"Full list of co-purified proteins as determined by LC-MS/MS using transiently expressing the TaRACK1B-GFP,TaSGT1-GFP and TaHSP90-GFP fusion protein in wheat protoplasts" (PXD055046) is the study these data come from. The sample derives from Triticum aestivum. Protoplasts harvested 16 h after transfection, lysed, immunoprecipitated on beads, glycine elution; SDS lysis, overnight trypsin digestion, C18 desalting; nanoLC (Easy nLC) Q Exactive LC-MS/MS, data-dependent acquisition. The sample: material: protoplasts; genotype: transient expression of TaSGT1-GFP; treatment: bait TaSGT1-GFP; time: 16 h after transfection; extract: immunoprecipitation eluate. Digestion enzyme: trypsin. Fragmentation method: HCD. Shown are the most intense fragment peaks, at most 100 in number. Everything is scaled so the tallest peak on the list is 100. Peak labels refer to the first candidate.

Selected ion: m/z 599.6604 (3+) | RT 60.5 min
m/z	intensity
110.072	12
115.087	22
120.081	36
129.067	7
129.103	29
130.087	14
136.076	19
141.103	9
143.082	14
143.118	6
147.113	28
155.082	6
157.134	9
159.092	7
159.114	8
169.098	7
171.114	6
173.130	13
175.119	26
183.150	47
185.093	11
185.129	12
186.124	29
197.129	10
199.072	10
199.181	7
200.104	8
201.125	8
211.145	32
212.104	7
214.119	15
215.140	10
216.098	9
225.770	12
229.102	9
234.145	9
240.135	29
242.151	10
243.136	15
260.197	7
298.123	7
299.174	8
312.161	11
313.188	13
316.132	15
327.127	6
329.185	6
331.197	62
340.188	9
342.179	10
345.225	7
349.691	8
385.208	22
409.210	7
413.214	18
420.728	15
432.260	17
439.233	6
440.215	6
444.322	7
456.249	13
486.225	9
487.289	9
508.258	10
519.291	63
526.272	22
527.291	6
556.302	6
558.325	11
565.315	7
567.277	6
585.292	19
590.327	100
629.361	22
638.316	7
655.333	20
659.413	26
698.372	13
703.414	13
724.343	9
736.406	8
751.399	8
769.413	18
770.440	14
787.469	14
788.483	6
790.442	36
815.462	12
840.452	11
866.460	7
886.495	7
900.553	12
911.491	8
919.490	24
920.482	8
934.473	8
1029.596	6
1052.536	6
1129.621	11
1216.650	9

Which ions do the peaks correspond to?
y1 at 175.119 | y3 at 345.225 | y4 at 432.260 | y5 at 519.291 | y6 at 590.327 | y7 at 703.414 | y8 at 790.442 | y9 at 919.490 | y11 at 1129.621 | y11++ at 565.315 | y12 at 1216.650 | b2 at 143.082 | b3 at 240.135 | a2 at 115.087 | int. PMS-H2O at 298.123 | int. PMS at 316.132 | int. PLE at 340.188 | int. PLPMS at 526.272

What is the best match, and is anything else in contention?
AAPLPMSPLESLASSAVR (99%)

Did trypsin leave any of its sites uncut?
No missed cleavages.

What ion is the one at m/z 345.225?
The peak at m/z 345.225 belongs to y3, i.e. the last 3 residues (AVR), charge 1+.